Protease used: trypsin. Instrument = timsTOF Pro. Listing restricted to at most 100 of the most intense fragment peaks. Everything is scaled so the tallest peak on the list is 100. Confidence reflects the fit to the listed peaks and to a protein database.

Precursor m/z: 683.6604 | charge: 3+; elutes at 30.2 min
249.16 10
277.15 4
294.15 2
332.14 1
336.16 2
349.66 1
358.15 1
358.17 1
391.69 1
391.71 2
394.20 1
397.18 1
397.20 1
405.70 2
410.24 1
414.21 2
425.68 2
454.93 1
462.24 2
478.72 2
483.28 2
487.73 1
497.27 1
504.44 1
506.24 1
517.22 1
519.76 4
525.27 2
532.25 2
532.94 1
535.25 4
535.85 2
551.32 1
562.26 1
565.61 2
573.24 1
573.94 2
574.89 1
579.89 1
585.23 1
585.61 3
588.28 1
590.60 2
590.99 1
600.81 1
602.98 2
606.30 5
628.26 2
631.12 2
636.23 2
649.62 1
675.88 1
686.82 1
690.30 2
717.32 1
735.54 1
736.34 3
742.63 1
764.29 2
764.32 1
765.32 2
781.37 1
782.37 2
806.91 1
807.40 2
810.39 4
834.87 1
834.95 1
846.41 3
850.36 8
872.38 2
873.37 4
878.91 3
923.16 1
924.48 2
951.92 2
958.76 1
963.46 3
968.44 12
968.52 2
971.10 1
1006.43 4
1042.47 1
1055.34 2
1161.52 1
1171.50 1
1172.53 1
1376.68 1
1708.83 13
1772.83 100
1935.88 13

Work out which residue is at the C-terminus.
Lysine (K).

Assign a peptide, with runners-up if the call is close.
IYPNNAHYLIDEPNTM[Oxidation]K (99%)

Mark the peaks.
a2 (249.16); b2 (277.15); y2 (294.15); b7-NH3++ (397.18); b7++ (405.70); internal HYL (414.21); y7++ (425.68); b8-NH3++ (478.72); y5-H2O (588.28); y5 (606.30); y6-H2O (717.32); y13++ (781.37); b7 (810.39); y7 (850.36); b16++ (951.92); y8 (963.46); y16++ (968.44); y11 (1376.68); y15-CH4SO (1708.83); y15 (1772.83); y16 (1935.88)

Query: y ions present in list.
y2, y5, y7, y8, y11, y13, y15 and y16.

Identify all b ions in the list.
b2, b7 and b16.